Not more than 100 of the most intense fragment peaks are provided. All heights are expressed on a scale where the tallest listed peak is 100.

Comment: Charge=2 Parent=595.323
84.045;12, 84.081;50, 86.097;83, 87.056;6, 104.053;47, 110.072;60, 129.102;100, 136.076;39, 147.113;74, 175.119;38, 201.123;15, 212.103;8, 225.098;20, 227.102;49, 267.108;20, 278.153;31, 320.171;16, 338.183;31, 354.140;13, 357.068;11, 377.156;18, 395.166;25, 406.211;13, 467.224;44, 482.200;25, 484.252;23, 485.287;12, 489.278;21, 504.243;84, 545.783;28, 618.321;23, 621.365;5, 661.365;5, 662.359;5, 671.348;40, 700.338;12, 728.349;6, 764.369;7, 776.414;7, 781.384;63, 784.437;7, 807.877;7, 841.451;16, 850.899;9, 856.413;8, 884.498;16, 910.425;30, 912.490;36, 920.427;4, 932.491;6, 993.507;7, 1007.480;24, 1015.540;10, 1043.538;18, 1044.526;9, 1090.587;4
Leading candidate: TRGLQDLGAMK (confidence 0.99)
PTMs: none
Calculated monoisotopic mass: 1188.6285 Da
Share of listed intensity explained: 40%
Species: Mus musculus
Measured neutral mass: 1188.631 Da
Order not shown by the fragments: T1-R2, G3-D6
Explained peaks: {"y1": 147.113, "y2": 278.153, "y4": 406.211, "y9": 932.491, "b6": 671.348, "b7": 784.437, "b8": 841.451, "b9": 912.490, "b10": 1043.538, "y1-H2O": 129.102, "a9": 884.498, "a10": 1015.540, "Q-NH3 immonium": 84.045, "K-NH3 immonium": 84.081, "L/I immonium": 86.097, "M immonium": 104.053}
Probably co-isolated: LAPEYEAAATR (2+, m/z 596.30): y1 175.119, y5 489.278, y6 618.321, y7 781.384, y8 910.425, y9 1007.480

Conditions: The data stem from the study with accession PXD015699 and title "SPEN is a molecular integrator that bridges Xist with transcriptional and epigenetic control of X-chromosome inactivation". Source organism: Mus musculus. Sample conditions: material: nuclear extract; extract: GFP-trap immunoprecipitate. Digestion of the proteins employed trypsin. Acquisition details: instrument Q Exactive HF-X, fragmentation HCD.